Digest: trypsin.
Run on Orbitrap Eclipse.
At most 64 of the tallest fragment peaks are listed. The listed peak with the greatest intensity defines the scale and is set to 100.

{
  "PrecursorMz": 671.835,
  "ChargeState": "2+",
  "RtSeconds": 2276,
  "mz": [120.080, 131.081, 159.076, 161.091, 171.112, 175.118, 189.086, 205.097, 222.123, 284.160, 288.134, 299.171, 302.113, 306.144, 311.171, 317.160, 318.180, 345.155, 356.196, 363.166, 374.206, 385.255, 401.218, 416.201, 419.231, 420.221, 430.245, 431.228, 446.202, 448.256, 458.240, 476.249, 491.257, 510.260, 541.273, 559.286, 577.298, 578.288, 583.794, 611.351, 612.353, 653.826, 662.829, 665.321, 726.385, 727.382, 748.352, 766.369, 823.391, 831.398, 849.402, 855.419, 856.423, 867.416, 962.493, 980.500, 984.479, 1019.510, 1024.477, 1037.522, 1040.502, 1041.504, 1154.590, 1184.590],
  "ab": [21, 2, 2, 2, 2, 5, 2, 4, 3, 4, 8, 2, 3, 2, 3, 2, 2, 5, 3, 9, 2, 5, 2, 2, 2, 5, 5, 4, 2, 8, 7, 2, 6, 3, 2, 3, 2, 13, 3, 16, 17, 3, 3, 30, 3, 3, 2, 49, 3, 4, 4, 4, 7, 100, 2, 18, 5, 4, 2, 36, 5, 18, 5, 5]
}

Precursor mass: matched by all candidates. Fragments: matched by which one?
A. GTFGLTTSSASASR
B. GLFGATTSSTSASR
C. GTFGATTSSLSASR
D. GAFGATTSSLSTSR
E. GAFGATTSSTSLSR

A - GTFGLTTSSASASR. Compare the matched b and y ions: 15 for A, 4 for B, 8 for C, 1 for D and 1 for E.

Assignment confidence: 0.99
Marked peaks: 867.416 (y9), 766.369 (y8), 1037.522 (y11), 665.321 (y7), 120.080 (imm(F)), 980.500 (y10), 578.288 (y6), 363.166 (b4), 288.134 (b3-H2O), 448.256 (a5), 458.240 (b5-H2O), 491.257 (y5), 1184.590 (y12), 175.118 (y1), 345.155 (b4-H2O), 420.221 (y4), 1019.510 (y11-H2O), 849.402 (y9-H2O), 205.097 (int FG), 662.829 (precursor-H2O(2+)), 559.286 (b6-H2O), 510.260 (y11-H2O(2+)), 583.794 (y12-H2O(2+)), 577.298 (b6), 476.249 (b5), 748.352 (y8-H2O), 318.180 (int FGL), 159.076 (b2), 306.144 (b3), 131.081 (a2), 962.493 (y10-H2O), 171.112 (int GL), 419.231 (int TFGL)
Probable second peptide in the scan: STLGQEDPEPIR (2+, m/z 671.34): 189.086 (b2), 385.255 (y3), 611.351 (y5), 855.419 (y7), 1040.502 (y9)